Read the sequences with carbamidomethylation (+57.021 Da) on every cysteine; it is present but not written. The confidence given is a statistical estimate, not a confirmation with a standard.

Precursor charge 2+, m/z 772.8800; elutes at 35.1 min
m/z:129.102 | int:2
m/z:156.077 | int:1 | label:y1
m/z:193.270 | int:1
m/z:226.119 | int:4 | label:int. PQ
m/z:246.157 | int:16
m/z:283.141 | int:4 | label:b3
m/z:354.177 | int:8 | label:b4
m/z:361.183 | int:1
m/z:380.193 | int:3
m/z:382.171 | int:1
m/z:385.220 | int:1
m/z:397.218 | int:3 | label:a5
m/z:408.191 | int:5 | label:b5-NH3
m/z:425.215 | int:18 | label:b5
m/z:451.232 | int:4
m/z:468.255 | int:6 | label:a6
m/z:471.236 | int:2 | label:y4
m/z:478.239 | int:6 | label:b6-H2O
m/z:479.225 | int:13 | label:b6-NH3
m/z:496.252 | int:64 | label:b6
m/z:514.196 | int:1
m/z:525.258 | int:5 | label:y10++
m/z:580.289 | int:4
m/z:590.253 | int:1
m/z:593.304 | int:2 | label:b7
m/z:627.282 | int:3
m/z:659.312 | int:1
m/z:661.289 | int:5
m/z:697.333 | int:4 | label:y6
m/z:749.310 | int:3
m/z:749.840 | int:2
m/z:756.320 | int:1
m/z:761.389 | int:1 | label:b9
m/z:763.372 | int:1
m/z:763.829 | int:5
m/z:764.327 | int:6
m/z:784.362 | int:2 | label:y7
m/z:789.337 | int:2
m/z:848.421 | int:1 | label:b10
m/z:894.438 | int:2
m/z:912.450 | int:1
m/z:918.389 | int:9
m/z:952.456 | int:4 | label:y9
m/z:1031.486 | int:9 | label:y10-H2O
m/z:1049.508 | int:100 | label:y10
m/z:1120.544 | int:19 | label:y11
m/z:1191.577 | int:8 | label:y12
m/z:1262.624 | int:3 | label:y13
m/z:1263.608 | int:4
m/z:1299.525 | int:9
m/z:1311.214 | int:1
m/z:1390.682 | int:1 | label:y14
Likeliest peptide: GPQAAAPPASPEPFAH [0.99]
Modifications: none | Elemental formula: C70H101N19O21 | Calculated monoisotopic mass: 1543.7419 Da | Cleavages seen: 10 of 15 | Order not shown by the fragments: G1-P2, P8-A9, P11-E12, P13-A15

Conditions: The analysed material came from Homo sapiens. The method of fragmentation was HCD.